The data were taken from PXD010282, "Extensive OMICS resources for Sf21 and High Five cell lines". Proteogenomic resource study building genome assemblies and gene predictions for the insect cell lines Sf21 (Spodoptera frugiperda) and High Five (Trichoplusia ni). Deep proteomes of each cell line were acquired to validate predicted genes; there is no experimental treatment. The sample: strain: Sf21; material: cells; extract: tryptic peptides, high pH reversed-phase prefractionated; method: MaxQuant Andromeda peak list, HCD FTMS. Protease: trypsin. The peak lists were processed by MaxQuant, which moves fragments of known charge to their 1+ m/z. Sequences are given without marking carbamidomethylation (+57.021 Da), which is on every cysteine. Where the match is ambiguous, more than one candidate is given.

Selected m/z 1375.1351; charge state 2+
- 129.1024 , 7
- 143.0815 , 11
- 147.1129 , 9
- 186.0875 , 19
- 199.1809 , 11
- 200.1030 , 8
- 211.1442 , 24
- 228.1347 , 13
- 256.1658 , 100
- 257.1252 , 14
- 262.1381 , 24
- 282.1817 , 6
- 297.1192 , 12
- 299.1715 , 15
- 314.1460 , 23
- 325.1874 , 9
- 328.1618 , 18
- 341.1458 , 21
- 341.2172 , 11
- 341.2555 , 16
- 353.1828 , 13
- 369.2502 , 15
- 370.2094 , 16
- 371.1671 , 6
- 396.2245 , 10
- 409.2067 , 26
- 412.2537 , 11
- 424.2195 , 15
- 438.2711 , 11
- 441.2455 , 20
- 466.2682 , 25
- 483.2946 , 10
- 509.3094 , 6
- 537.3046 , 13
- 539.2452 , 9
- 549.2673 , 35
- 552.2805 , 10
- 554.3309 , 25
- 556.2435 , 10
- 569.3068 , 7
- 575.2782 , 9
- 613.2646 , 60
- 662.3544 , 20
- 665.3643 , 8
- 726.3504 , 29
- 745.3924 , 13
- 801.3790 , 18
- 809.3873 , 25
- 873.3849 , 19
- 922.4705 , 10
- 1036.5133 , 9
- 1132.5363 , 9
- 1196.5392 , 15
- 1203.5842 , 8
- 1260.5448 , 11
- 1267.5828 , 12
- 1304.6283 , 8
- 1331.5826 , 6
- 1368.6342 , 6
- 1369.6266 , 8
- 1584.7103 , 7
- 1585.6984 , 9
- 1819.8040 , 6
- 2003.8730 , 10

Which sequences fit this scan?
* AALINAQGQSFSETACNLM(ox)IGM(ox)FDK: secure

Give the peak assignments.
147.1129 → y1
262.1381 → y2
409.2067 → y3
556.2435 → y4
613.2646 → y5
726.3504 → y6
873.3849 → y7
1260.5448 → y10
1331.5826 → y11
143.0815 → b2
256.1658 → b3
369.2502 → b4
483.2946 → b5
554.3309 → b6
129.1024 → y1-H2O
549.2673 → y5-CH4SO
662.3544 → y6-CH4SO
809.3873 → y7-CH4SO
922.4705 → y8-CH4SO
1036.5133 → y9-CH4SO
1196.5392 → y10-CH4SO
1267.5828 → y11-CH4SO
1368.6342 → y12-CH4SO
1584.7103 → y14-CH4SO
2003.8730 → y18-CH4SO
466.2682 → b5-NH3
537.3046 → b6-NH3
665.3643 → b7-NH3
341.2555 → a4
186.0875 → internal NA
200.1030 → internal AQ
228.1347 → internal IN
257.1252 → internal AQG
299.1715 → internal INA
314.1460 → internal NAQ
341.2172 → internal LIN
371.1671 → internal NAQG
412.2537 → internal ALIN
1369.6266 → y12-CH4SO 13C